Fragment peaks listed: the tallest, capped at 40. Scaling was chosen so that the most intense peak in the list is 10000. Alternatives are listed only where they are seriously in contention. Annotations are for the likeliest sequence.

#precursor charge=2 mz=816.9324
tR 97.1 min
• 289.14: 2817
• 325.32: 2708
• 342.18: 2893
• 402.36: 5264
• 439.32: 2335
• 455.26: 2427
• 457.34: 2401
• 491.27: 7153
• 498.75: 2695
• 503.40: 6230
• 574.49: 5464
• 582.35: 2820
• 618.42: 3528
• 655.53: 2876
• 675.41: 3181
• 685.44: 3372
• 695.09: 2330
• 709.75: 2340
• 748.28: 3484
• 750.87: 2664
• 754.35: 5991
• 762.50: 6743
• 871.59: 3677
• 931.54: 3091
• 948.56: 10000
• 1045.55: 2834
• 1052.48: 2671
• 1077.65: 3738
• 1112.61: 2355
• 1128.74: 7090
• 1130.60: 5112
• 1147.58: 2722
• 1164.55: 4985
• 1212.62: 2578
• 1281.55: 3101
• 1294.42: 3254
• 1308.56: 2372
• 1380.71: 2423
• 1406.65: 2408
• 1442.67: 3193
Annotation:
m/z 289.14: y2
m/z 402.36: y3
m/z 503.40: y4
m/z 574.49: y5
m/z 675.41: y6
m/z 762.50: y7
m/z 948.56: y9
m/z 1077.65: y10
m/z 1164.55: y11
m/z 1406.65: y13
m/z 685.44: b6
m/z 871.59: b8
m/z 1130.60: b11
m/z 931.54: y9-NH3
m/z 1147.58: y11-NH3
m/z 695.09: y13-H2O++
m/z 1112.61: b11-H2O
Candidate peptides:
1) LILESEGESTATINR 0.99
Modifications: none
Explained intensity: 49%
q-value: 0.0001

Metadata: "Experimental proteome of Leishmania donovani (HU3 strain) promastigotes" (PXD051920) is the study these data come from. The sample comes from Leishmania donovani. Experimental condition: strain: HU3; material: promastigote cells; time: mid-logarithmic growth phase; medium: RPMI with 10% fetal bovine serum and hemin. Proteolytic enzyme: trypsin. The mass spectrometer used for acquisition was LTQ Orbitrap Velos. The fragment scans are low resolution (about ±0.5 m/z).